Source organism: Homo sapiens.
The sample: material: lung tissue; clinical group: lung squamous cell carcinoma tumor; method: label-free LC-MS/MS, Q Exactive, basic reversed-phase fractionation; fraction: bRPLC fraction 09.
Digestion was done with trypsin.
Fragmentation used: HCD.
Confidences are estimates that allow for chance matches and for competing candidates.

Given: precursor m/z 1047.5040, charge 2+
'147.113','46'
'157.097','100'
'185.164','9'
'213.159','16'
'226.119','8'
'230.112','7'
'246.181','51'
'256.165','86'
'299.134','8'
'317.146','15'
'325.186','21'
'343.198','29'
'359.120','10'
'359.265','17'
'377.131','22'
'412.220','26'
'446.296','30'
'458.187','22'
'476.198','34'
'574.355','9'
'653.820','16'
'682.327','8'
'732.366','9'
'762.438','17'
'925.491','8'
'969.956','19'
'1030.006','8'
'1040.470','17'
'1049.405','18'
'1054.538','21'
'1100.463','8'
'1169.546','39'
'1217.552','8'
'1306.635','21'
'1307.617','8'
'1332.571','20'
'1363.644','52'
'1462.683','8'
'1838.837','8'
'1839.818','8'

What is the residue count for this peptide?
The peptide is 19 residues long.

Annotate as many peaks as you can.
147.113 (y1), 246.181 (y2), 359.265 (y3), 446.296 (y4), 574.355 (y5), 762.438 (y7), 925.491 (y8), 1054.538 (y9), 1306.635 (y11), 653.820 (y11^2+), 1363.644 (y12), 682.327 (y12^2+), 1838.837 (y17), 157.097 (b1), 256.165 (b2), 343.198 (b3), 1040.470 (b10), 1332.571 (b12), 325.186 (b3-H2O), 412.220 (b4-H2O), 185.164 (int. LV-CO), 213.159 (int. LV), 230.112 (int. TQ), 299.134 (int. STQ-H2O), 317.146 (int. STQ), 377.131 (int. SSSD)

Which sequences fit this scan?
(+43.01)-IVSSSDVGHDEYSTQSLVK
Certainty: 99%

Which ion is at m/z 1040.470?
The peak at m/z 1040.470 is b10: the first 10 residues (IVSSSDVGHD), charge 1+.

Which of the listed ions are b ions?
b1, b2, b3, b10 and b12.

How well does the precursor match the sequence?
m/z calculated: 1047.5029. Resulting error: +1.0 ppm.